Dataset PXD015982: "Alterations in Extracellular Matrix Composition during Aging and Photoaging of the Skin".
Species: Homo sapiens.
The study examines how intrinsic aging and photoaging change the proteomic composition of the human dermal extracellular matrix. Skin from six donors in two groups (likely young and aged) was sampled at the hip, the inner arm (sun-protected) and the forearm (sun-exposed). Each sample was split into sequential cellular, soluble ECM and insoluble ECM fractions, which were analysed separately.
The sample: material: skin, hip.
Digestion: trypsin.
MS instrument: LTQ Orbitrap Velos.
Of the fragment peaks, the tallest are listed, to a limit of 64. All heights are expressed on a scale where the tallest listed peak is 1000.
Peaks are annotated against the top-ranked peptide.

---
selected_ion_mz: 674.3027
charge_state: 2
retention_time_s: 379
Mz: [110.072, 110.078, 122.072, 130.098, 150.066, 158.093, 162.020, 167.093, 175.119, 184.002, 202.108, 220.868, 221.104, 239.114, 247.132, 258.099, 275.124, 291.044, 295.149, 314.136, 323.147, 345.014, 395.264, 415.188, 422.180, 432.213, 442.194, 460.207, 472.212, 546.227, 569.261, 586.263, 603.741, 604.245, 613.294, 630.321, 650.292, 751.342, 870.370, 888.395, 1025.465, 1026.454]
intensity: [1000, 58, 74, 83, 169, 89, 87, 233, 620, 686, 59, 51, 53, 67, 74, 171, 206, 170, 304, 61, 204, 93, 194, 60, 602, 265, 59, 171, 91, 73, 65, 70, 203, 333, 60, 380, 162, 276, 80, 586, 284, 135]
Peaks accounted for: 110.072 (imm(H)), 158.093 (a3), 175.119 (y1), 221.104 (HT-H2O internal), 239.114 (HT internal), 247.132 (HH-CO internal), 275.124 (HH internal), 295.149 (a4), 323.147 (b4), 422.180 (y3), 432.213 (a5), 442.194 (b5-H2O), 460.207 (b5), 650.292 (y5), 751.342 (y6), 888.395 (y7), 1025.465 (y8)
Proposed peptides:
1. GAGHHHTLDSC[+57.0215]R | confident, 99%
Error: +0.8 ppm
Bond coverage: 6 of 11
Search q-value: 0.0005